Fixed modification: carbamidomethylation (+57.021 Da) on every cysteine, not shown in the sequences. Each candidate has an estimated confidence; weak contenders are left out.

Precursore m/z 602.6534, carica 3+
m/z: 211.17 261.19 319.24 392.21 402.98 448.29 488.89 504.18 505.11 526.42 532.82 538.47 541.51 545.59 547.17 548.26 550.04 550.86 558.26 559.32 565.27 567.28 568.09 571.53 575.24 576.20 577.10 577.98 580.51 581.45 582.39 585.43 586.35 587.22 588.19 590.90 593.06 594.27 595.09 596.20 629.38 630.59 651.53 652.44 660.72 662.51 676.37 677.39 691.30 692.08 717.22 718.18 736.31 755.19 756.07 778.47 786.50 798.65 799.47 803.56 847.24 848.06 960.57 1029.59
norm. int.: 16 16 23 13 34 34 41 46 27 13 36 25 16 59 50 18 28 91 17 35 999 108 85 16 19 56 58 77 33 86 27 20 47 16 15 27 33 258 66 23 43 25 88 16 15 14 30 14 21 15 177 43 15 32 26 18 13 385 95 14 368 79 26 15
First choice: IPYMLVIGDKEVESGR
Confidence in the match: 99%
PTMs: none; Calculated monoisotopic mass: 1804.9393 Da; Error: -0.5 ppm; Cleavages seen: 8 of 15; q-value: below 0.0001
Peak labels:
mz,ion
319.24,y3
448.29,y4
547.17,y5
676.37,y6
488.89,y9 2+
651.53,y12 2+
798.65,y14 2+
847.24,y15 2+
565.27,y15 3+
717.22,y13 2+ or b6
548.26,y5 iso1
677.39,y6 iso1

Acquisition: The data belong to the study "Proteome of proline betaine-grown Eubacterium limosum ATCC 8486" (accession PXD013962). Sampled organism(s): Eubacterium limosum. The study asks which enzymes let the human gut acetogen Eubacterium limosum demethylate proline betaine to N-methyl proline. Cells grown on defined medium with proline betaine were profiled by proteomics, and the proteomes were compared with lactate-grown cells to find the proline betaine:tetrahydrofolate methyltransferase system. The sample: strain: ATCC 8486; material: cells; medium: defined medium with 50 mM proline betaine; treatment: growth substrate proline betaine. Proteins were proteolysed with trypsin. Measured on Orbitrap Fusion. MS2 resolution: low (0.5 m/z tolerance).